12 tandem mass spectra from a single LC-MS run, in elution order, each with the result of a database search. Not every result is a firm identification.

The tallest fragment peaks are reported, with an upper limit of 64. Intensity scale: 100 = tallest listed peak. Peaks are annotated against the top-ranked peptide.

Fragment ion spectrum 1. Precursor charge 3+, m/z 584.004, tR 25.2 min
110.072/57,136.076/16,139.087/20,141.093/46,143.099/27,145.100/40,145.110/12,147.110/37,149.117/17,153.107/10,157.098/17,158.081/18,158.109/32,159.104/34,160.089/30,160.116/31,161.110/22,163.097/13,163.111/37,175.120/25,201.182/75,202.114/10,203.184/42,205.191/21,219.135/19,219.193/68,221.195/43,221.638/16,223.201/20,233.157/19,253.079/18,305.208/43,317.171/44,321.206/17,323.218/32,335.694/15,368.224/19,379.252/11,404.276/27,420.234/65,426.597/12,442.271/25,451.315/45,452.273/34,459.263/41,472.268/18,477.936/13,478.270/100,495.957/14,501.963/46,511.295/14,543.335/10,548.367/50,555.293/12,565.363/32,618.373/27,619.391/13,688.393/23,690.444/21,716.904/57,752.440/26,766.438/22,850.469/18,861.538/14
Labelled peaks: 219.135 [y2]; 442.271 [b1]; 221.638 [b1++]; 335.694 [b3++]; 688.393 [b7++]; 716.904 [b8++]; 766.438 [b9++]; 543.335 [b4-NH3++]; 110.072 [H immonium]
Proposed peptide: [iTRAQ8plex]-HLDK[iTRAQ8plex]TGDGVVT (50%)

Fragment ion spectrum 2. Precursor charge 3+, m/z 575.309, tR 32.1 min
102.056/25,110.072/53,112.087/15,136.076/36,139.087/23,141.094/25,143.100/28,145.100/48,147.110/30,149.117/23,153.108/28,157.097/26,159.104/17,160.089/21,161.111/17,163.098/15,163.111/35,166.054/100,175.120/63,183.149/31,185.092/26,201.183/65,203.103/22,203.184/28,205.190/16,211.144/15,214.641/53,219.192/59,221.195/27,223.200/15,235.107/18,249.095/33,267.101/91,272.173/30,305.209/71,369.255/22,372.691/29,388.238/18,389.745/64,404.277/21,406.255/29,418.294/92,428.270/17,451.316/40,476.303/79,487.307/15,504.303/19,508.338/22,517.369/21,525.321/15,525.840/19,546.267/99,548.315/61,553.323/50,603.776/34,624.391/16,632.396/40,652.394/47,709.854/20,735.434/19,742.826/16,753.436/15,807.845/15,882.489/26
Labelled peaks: 175.120 [y1]; 272.173 [y2]; 428.270 [y3]; 214.641 [y3++]; 372.691 [y6++]; 546.267 [y9++]; 603.776 [y10++]; 418.294 [b1]; 517.369 [b2]; 632.396 [b3]; 102.056 [E immonium]; 112.087 [R-NH3 immonium]
Proposed peptide: [iTRAQ8plex]-IVN[Deamidated]FAESNDRPR with an M+1 precursor (90%)
PTMs: an iTRAQ 8-plex tag on the N-terminus and deamidation on N3 | Theoretical neutral mass: 1721.9004 Da | Matched intensity: 23% | Organism: Penaeus vannamei | Order not shown by the fragments: F4-E6, S7-D9

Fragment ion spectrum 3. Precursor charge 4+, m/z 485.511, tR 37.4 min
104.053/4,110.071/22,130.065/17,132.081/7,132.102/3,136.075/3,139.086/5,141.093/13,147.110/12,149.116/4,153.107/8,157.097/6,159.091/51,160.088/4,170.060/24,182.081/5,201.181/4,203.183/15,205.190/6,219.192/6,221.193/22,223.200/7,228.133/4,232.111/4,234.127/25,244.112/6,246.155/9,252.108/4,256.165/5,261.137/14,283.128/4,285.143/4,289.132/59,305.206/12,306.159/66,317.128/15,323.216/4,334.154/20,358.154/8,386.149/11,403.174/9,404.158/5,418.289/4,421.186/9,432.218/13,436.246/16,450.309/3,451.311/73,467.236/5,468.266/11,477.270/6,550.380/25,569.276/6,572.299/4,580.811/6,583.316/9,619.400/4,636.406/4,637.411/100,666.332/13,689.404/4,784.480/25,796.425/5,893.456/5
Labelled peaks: 246.155 [y2]; 432.218 [y4]; 569.276 [y5]; 285.143 [y5++]; 666.332 [y6]; 893.456 [y8]; 572.299 [y10++]; 436.246 [b1]; 583.316 [b2]; 796.425 [b4]; 580.811 [b7++]; 104.053 [M immonium]; 110.071 [H immonium]
Proposed peptide: [iTRAQ8plex]-MFVNHLNLPHGEAR (90%)
PTMs: an iTRAQ 8-plex tag on the N-terminus | Theoretical neutral mass: 1938.0201 Da | Matched intensity: 13% | Order not shown by the fragments: V3-N4, H5-L6, G11-E12, A13-R14

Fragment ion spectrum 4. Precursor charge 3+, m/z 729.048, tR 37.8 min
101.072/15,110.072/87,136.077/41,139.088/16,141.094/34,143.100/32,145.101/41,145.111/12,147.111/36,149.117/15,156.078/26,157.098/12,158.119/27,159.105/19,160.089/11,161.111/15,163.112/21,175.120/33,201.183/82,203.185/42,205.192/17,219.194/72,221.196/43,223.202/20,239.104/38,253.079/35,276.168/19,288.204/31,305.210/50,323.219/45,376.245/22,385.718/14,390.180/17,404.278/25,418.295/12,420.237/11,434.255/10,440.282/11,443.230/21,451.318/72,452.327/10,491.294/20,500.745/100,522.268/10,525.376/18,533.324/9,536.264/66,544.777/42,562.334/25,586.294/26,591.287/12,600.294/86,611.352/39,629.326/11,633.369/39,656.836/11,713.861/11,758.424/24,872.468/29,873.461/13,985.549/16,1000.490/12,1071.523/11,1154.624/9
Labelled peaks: 451.318 [y1]; 611.352 [y2]; 758.424 [y3]; 872.468 [y4]; 985.549 [y5]; 491.294 [b1]; 562.334 [b2]; 633.369 [b3]; 385.718 [b4++]; 443.230 [b5++]; 1000.490 [b6]; 500.745 [b6++]; 1071.523 [b7]; 536.264 [b7++]; 600.294 [b8++]; 656.836 [b9++]; 713.861 [b10++]; 591.287 [b8-H2O++]; 101.072 [Q immonium]; 110.072 [H immonium]
Proposed peptide: [iTRAQ8plex]-WAAHDDAQLNFC[Carbamidomethyl]K[iTRAQ8plex] with an M+1 precursor (99%)
PTMs: an iTRAQ 8-plex tag on the N-terminus, carbamidomethylation on C12 and an iTRAQ 8-plex tag on K13 | Theoretical neutral mass: 2183.1043 Da | Matched intensity: 38% | Order not shown by the fragments: none

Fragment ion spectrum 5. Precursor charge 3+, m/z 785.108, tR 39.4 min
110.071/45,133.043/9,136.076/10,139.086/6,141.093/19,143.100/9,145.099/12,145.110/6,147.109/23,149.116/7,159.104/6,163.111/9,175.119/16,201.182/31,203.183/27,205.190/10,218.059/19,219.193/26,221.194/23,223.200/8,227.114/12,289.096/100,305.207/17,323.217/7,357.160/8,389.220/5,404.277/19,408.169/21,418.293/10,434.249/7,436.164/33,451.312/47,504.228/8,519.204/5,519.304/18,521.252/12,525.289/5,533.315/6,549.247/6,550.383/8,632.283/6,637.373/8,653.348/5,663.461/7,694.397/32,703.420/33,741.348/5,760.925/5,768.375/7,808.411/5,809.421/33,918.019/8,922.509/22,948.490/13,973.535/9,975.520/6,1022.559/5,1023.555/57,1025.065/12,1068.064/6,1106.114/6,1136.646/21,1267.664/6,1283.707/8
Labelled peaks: 175.119 [y1]; 973.535 [y9]; 703.420 [y10++]; 760.925 [y11++]; 918.019 [y14++]; 975.520 [y15++]; 404.277 [b1]; 519.304 [b2]; 948.490 [b6]
Proposed peptide: [iTRAQ8plex]-VDISNN[Deamidated]K[iTRAQ8plex]GEEVLATVR (60%)

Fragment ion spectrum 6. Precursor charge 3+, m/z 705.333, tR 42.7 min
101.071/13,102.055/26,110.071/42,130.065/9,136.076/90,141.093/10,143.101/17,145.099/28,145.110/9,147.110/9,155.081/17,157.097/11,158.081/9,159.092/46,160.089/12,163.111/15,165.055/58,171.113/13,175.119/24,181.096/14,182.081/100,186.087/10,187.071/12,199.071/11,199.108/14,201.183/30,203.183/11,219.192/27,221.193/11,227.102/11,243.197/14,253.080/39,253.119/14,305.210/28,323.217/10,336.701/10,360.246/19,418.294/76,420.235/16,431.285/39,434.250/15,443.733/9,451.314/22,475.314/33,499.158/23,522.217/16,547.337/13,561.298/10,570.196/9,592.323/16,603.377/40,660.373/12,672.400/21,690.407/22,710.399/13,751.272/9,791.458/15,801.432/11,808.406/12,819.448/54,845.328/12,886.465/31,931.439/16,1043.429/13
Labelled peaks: 182.081 [y1]; 253.119 [y2]; 751.272 [y6]; 418.294 [b1]; 475.314 [b2]; 603.377 [b3]; 690.407 [b4]; 819.448 [b5]; 808.406 [b12++]; 931.439 [b14++]; 672.400 [b4-H2O]; 801.432 [b5-H2O]; 791.458 [a5]; 499.158 [int. HDMD]; 101.071 [Q immonium]; 102.055 [E immonium]; 110.071 [H immonium]; 136.076 [Y immonium]
Proposed peptide: [iTRAQ8plex]-LGQSEPTAFQHDMDAY (99%)
PTMs: an iTRAQ 8-plex tag on the N-terminus | Theoretical neutral mass: 2112.9729 Da | Matched intensity: 43% | Organism: Penaeus vannamei | Order not shown by the fragments: P6-Q10, H11-D12, M13-D14

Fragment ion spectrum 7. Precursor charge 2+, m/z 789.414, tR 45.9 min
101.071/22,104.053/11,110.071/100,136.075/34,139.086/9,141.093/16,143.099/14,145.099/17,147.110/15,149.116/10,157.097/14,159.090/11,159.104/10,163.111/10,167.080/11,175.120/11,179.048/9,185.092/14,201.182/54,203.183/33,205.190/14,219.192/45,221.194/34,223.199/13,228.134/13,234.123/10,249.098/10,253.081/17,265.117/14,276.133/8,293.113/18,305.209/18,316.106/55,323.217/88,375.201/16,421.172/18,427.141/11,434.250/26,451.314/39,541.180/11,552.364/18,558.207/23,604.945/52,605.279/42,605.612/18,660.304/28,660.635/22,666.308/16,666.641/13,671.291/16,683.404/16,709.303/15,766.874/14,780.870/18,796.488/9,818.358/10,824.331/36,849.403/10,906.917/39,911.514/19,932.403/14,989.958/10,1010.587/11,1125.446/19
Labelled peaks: 451.314 [y1]; 552.364 [y2]; 683.404 [y3]; 796.488 [y4]; 911.514 [y5]; 1010.587 [y6]; 293.113 [b2]; 421.172 [b3]; 265.117 [a2]; 101.071 [Q immonium]; 104.053 [M immonium]; 136.075 [Y immonium]; 305.209 [tag ion]
Proposed peptide: YEQFVDLMTK[iTRAQ8plex] (90%)
PTMs: an iTRAQ 8-plex tag on K10 | Theoretical neutral mass: 1576.8114 Da | Matched intensity: 18% | Organism: Penaeus vannamei | Order not shown by the fragments: Y1-E2

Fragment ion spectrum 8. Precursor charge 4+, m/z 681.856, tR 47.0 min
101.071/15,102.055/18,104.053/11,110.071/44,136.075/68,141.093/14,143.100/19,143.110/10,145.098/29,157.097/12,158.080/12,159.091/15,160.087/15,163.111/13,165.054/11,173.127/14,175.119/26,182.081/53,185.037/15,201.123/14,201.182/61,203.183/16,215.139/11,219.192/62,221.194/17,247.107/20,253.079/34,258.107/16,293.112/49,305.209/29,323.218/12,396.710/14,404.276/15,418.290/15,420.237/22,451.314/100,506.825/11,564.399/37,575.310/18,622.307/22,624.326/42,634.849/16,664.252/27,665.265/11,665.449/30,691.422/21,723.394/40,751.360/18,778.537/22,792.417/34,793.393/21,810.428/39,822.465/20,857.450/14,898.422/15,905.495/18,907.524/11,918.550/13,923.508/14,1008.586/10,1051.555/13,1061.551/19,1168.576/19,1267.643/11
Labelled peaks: 175.119 [y1]; 575.310 [y5]; 857.450 [y12++]; 622.307 [b3]; 751.360 [b4]; 898.422 [b5]; 905.495 [y13-NH3++]; 102.055 [E immonium]; 104.053 [M immonium]; 136.075 [Y immonium]; 305.209 [tag ion]
Proposed peptide: [iTRAQ8plex]-MEGEFIGK[iTRAQ8plex]EYEQ[Deamidated]VTIGER (20%); alternatively [iTRAQ8plex]-MEGEFIGK[iTRAQ8plex]EYEQVTIGER with an M+1 precursor (5%)
A deamidated peptide is hard to tell from a heavier isotope of the unmodified one.

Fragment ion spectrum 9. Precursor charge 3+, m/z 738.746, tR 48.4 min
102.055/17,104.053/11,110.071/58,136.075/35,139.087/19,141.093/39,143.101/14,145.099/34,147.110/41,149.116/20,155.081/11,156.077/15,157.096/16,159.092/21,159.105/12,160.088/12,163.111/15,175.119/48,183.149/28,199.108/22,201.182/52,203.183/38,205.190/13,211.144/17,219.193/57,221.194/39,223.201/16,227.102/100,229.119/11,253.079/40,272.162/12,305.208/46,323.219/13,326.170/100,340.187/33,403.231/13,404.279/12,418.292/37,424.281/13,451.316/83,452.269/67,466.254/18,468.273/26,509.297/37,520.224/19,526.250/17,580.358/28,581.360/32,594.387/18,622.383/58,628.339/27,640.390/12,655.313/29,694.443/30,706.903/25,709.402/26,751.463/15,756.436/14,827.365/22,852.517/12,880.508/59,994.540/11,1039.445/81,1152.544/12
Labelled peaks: 451.316 [y1]; 580.358 [y2]; 709.402 [y3]; 994.540 [y6]; 468.273 [b1]; 581.360 [b2]; 694.443 [b3]; 751.463 [b4]; 880.508 [b5]; 852.517 [a5]; 102.055 [E immonium]; 136.075 [Y immonium]
Proposed peptide: [iTRAQ8plex]-YLLGEPLEADVEEK[iTRAQ8plex] with an M+1 precursor (99%)
PTMs: an iTRAQ 8-plex tag on the N-terminus and an iTRAQ 8-plex tag on K14 | Theoretical neutral mass: 2212.2088 Da | Matched intensity: 19% | Organism: Penaeus vannamei | Order not shown by the fragments: P6-E8, A9-V11

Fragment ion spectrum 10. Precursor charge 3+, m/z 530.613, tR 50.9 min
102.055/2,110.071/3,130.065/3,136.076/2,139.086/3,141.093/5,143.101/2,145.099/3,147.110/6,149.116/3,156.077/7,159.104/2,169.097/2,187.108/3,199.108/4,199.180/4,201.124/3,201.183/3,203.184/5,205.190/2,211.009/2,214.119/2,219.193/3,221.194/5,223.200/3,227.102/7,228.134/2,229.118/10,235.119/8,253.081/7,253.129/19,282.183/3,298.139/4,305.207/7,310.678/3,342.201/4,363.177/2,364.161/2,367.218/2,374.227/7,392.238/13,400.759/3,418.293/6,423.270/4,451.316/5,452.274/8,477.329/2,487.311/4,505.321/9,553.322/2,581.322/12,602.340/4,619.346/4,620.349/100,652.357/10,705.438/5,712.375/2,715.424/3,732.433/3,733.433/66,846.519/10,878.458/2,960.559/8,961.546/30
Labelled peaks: 156.077 [y1]; 253.129 [y2]; 712.375 [y6]; 452.274 [b1]; 581.322 [b2]; 652.357 [b3]; 878.458 [b5]; 235.119 [y2-H2O]; 363.177 [y3-H2O]; 364.161 [y3-NH3]; 553.322 [a2]; 102.055 [E immonium]; 110.071 [H immonium]
Proposed peptide: [iTRAQ8plex]-FEAPEALFQPH (80%)

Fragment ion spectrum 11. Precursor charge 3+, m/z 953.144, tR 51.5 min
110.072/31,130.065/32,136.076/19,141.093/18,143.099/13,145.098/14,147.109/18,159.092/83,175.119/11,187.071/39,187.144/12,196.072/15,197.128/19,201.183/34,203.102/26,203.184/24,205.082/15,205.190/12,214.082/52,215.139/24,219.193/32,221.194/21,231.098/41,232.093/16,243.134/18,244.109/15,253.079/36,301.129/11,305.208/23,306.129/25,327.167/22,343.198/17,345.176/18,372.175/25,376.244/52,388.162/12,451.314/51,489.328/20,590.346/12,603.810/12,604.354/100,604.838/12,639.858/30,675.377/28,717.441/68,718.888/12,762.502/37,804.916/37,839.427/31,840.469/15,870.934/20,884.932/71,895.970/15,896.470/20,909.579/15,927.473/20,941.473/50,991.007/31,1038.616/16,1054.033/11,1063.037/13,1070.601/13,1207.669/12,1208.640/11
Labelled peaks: 205.082 [y2]; 306.129 [y3]; 376.244 [b1]; 489.328 [b2]; 604.354 [b3]; 717.441 [b4]; 1070.601 [b8]; 1207.669 [b9]; 639.858 [b10++]; 675.377 [b11++]; 718.888 [b12++]; 804.916 [b14++]; 884.932 [b15++]; 941.473 [b16++]; 991.007 [b17++]; 1063.037 [b19++]; 187.071 [y2-H2O]; 1054.033 [b19-H2O++]; 187.144 [int. LT-CO]; 197.128 [int. LT-H2O]; 203.102 [int. TE-CO]; 215.139 [int. LT]; 231.098 [int. TE]; 244.109 [int. GW]; 301.129 [int. GWG]; 343.198 [int. GALT]; 388.162 [int. SGWG]; 110.072 [H immonium]; 159.092 [W immonium]
Proposed peptide: [iTRAQ8plex]-AIDIPAQGHAASGDC[Carbamidomethyl]IVSGWGALTEG (99%)
PTMs: an iTRAQ 8-plex tag on the N-terminus and carbamidomethylation on C15 | Theoretical neutral mass: 2856.4019 Da | Matched intensity: 55% | Order not shown by the fragments: P5-G8, G13-D14, S18-G19, W20-L23, E25-G26

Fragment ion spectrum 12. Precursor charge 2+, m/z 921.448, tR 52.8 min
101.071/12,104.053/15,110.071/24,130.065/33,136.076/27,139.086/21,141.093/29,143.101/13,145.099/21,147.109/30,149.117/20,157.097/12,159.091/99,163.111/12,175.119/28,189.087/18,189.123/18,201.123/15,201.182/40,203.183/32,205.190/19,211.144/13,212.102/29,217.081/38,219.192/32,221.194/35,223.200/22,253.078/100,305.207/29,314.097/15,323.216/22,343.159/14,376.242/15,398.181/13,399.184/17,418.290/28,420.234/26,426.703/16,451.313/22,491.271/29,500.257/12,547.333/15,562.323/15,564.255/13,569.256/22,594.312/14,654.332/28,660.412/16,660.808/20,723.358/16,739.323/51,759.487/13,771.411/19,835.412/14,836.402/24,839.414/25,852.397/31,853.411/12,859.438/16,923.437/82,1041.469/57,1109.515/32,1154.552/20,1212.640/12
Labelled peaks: 189.123 [y2]; 376.242 [b1]; 594.312 [b3]; 723.358 [b4]; 852.397 [b5]; 923.437 [b6]; 1109.515 [b7]; 859.438 [b6-CH4SO]; 101.071 [Q immonium]; 104.053 [M immonium]; 159.091 [W immonium]
Proposed peptide: [iTRAQ8plex]-AM[Oxidation]AEEAWQTVSEGL (65%)

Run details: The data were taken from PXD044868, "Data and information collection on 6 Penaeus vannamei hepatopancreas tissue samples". The analysed material came from Penaeus vannamei. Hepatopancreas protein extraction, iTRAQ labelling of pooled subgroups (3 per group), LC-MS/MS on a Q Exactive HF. Recorded for this sample: material: hepatopancreas; treatment: white spot syndrome virus infection; time: 12 h post infection. Protease: trypsin. Data acquired on Q Exactive HF.